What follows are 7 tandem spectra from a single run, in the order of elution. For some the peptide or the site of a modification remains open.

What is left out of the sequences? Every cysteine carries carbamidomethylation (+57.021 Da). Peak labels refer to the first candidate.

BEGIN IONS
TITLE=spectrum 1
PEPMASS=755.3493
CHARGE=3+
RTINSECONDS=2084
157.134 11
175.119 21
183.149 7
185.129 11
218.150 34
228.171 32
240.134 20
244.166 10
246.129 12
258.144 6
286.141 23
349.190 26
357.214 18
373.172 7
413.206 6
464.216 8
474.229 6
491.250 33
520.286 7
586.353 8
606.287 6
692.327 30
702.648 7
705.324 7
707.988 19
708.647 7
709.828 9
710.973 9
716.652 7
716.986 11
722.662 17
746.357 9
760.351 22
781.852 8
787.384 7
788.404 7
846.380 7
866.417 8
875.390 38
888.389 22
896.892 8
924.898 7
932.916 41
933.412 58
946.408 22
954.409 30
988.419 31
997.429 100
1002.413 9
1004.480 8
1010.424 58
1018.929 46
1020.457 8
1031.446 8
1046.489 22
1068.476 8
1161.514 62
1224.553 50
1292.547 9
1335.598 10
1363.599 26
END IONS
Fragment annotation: 240.134 = b2-H2O, 244.166 = y2, 258.144 = b2, 373.172 = y7^2, 709.828 = b12^2, 760.351 = b13^2, 846.380 = y8, 888.389 = b16-NH3^2, 896.892 = b16^2, 946.408 = y17-H2O^2, 1002.413 = b9-H2O, 1020.457 = b9
Best candidate: [+43.0058]-LTPSGYDWGRQNTDTGNNPK
P(correct): 0.30
Competing matches: none
Observed mass: 2263.026 Da

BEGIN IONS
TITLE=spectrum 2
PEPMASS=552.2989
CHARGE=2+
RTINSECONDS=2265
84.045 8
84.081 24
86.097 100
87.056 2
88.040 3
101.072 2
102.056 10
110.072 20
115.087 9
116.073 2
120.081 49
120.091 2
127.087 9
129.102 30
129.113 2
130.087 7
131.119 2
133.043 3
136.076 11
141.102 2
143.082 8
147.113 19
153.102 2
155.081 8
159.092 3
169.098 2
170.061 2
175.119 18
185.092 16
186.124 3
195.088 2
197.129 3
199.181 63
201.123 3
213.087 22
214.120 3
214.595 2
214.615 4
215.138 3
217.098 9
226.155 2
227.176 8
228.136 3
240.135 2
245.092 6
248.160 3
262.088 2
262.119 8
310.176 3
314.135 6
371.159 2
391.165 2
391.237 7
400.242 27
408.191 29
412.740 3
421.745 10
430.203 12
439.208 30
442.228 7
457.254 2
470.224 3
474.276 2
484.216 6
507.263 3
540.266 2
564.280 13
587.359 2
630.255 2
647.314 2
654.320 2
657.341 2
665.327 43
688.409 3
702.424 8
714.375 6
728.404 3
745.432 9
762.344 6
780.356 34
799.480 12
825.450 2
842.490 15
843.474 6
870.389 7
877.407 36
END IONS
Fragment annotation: 84.045 = Imm-Q-NH3, 86.097 = Imm-L/I, 87.056 = Imm-N, 101.072 = Imm-Q, 120.081 = Imm-F, 129.113 = Imm-R, 175.119 = y1, 245.092 = b2-NH3, 262.119 = b2, 412.740 = y7-H2O^2, 421.745 = y7^2, 457.254 = y3-NH3, 474.276 = y3, 587.359 = y4, 688.409 = y5, 728.404 = y6-NH3, 745.432 = y6, 825.450 = y7-NH3, 842.490 = y7
Best candidate: FNPGTLQK[+43.0058]R
P(correct): 0.70
Competing matches: none
Observed mass: 1102.583 Da

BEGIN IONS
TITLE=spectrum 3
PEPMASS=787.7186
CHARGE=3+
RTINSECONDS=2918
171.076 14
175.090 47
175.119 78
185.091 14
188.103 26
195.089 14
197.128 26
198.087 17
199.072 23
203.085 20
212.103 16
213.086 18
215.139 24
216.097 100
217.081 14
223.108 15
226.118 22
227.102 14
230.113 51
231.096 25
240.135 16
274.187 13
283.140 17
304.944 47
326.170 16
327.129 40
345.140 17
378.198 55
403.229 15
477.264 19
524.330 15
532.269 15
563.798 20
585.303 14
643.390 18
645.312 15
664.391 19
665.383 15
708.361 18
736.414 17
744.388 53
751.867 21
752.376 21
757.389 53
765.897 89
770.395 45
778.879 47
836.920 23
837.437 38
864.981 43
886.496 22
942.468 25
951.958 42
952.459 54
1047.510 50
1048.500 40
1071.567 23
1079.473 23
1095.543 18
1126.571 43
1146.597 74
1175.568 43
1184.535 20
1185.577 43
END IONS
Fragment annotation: 188.103 = a2, 198.087 = b2-H2O, 199.072 = b2-NH3, 216.097 = b2, 327.129 = b3-H2O, 345.140 = b3, 378.198 = y4, 477.264 = y5, 708.361 = y13^2, 751.867 = y14^2, 836.920 = y16^2, 942.468 = y9, 951.958 = y18^2, 952.459 = y18^2 isotope, 1175.568 = b11, 1185.577 = y11
Best candidate: NTELTEGISVMDKDHNVVGSSK via the M+1 peak
P(correct): 0.90
Competing matches: none
Observed mass: 2360.134 Da (M+1 peak)

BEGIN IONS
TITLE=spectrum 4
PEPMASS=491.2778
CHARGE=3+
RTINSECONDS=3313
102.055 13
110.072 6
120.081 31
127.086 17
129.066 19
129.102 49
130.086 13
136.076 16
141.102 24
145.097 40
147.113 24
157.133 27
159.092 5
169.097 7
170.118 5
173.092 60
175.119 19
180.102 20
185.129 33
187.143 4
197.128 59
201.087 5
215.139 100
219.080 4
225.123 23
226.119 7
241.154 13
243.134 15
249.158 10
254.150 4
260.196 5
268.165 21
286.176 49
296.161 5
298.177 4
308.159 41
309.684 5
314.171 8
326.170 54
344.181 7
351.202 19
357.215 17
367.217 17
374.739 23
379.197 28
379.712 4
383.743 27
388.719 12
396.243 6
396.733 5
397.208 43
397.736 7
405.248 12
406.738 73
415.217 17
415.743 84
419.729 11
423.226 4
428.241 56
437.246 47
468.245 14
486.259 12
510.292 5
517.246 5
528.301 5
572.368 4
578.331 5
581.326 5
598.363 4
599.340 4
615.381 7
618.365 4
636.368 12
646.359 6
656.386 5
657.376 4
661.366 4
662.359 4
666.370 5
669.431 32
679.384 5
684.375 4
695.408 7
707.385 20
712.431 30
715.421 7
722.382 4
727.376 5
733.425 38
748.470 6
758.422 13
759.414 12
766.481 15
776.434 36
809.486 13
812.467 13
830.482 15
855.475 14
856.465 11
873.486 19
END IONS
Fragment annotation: 102.055 = a1, 129.102 = y1-H2O, 130.086 = y1-NH3, 147.113 = y1, 215.139 = a2, 225.123 = b2-H2O, 243.134 = b2, 260.196 = y2, 268.165 = internal-ITA-H2O, 286.176 = internal-ITA, 296.161 = internal-PPT, 326.170 = b3-H2O, 344.181 = b3, 357.215 = internal-TALA, 379.712 = y6-H2O^2, 388.719 = y6^2, 397.208 = b4-H2O, 405.248 = y7-CH4SO^2, 415.217 = b4, 428.241 = y7-H2O^2, 437.246 = y7^2, 510.292 = b5-H2O, 517.246 = internal-PTM[+15.9949]K[+43.0058], 528.301 = b5, 578.331 = y4, 581.326 = b6-H2O, 599.340 = b6, 615.381 = y5-CH4SO, 661.366 = y5-H2O, 662.359 = y5-NH3, 679.384 = y5, 712.431 = y6-CH4SO, 727.376 = internal-PPTM[+15.9949]K[+43.0058]I, 758.422 = y6-H2O, 759.414 = y6-NH3, 776.434 = y6, 809.486 = y7-CH4SO, 855.475 = y7-H2O, 856.465 = y7-NH3, 873.486 = y7
Best candidate: EITALAPPTM[+15.9949]K[+43.0058]IK
P(correct): 0.90
Competing matches: none
Observed mass: 1470.812 Da

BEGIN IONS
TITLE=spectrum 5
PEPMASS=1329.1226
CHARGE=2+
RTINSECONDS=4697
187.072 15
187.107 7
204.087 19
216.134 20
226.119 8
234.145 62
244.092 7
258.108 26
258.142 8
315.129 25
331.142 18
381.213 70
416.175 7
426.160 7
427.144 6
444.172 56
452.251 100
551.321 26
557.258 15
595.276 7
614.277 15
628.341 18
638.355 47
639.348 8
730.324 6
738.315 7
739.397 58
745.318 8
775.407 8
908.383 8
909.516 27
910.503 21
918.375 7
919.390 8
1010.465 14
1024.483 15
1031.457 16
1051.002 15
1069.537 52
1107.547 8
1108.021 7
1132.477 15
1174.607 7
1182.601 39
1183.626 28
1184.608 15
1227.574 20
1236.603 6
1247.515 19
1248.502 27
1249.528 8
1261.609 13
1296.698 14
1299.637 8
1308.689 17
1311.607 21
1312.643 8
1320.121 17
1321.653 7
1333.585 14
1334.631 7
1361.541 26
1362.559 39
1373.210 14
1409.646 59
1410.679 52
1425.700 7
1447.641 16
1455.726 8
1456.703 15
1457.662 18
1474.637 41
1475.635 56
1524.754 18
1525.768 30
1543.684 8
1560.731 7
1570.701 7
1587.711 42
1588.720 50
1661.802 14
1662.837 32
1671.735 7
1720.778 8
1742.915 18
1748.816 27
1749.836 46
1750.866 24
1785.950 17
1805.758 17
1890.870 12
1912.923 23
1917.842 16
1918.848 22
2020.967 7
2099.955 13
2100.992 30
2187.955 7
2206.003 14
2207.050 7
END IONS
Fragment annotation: none made
Best candidate: unknown
Observed mass: 2656.231 Da

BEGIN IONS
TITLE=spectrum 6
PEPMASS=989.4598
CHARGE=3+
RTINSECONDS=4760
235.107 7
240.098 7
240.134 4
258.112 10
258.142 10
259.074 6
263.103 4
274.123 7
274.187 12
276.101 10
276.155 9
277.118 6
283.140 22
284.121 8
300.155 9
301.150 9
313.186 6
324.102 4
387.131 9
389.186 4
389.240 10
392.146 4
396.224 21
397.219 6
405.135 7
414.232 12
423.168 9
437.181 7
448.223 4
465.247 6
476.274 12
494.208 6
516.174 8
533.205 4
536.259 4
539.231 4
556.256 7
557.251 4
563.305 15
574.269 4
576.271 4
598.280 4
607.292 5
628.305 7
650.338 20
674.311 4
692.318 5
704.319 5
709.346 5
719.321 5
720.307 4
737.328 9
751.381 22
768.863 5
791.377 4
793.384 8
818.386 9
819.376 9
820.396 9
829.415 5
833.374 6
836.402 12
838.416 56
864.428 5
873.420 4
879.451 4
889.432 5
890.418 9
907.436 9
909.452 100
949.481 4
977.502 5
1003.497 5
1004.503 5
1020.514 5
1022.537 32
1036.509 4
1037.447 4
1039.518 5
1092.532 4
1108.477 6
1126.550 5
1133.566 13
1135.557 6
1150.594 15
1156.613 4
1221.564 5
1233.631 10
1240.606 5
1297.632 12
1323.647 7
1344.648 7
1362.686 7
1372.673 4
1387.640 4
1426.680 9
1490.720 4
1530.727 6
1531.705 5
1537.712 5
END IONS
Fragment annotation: 258.142 = y2-H2O, 276.155 = y2, 576.271 = y9^2, 628.305 = b5, 674.311 = y5-H2O, 692.318 = y5, 768.863 = b12-H2O^2, 1036.509 = b16^2, 1133.566 = b9, 1537.712 = b12-NH3
Best candidate: FITEHFTEKEEYM[+15.9949]IRTAMTEWEK via the M+1 peak
P(correct): 0.20
Competing matches: FITEHFTEKEEYMIRTAM[+15.9949]TEWEK via the M+1 peak - 0.15
Positional isomers that this scan does not fully resolve.
Observed mass: 2965.358 Da (M+1 peak)

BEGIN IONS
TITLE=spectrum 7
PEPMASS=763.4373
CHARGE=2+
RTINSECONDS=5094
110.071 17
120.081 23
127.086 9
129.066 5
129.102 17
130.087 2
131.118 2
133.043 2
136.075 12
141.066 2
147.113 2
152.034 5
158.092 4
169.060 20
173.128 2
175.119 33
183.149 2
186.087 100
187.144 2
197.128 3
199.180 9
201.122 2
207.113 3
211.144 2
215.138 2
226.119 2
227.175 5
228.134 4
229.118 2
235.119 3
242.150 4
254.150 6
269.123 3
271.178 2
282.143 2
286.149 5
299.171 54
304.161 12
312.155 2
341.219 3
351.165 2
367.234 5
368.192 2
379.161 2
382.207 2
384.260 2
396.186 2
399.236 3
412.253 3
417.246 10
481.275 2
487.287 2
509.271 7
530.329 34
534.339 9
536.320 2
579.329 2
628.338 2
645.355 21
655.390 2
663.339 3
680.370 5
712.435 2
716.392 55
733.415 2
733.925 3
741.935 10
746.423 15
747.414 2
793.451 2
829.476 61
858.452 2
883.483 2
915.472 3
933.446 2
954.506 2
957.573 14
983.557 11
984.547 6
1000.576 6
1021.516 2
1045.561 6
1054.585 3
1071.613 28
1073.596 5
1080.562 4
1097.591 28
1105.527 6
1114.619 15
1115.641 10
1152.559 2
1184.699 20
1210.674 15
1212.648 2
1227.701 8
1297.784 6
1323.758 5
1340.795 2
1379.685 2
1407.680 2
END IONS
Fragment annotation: 158.092 = a2, 169.060 = b2-NH3, 175.119 = y1, 186.087 = b2, 199.180 = internal-LL-CO, 201.122 = internal-DL-CO, 227.175 = internal-LL, 228.134 = internal-LN, 229.118 = internal-DL, 242.150 = internal-QL, 271.178 = a3, 282.143 = b3-NH3, 286.149 = y2-H2O, 299.171 = b3, 304.161 = y2, 341.219 = internal-LLN, 384.260 = a4, 399.236 = y3-H2O, 412.253 = b4, 417.246 = y3, 509.271 = b5-NH3, 530.329 = y4, 645.355 = y5, 680.370 = b6-NH3, 716.392 = y6, 793.451 = b7-NH3, 829.476 = y7, 983.557 = y8-NH3, 1000.576 = y8, 1097.591 = y9-NH3, 1114.619 = y9, 1210.674 = y10-NH3, 1227.701 = y10, 1323.758 = y11-NH3, 1340.795 = y11
Best candidate: GQLLNK[+43.0058]LADLIER
P(correct): 0.90
Competing matches: none
Observed mass: 1524.860 Da

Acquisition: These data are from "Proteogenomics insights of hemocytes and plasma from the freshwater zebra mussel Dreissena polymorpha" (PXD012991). The material is from Dreissena polymorpha. Protease for the digest: trypsin. The instrument was Q Exactive.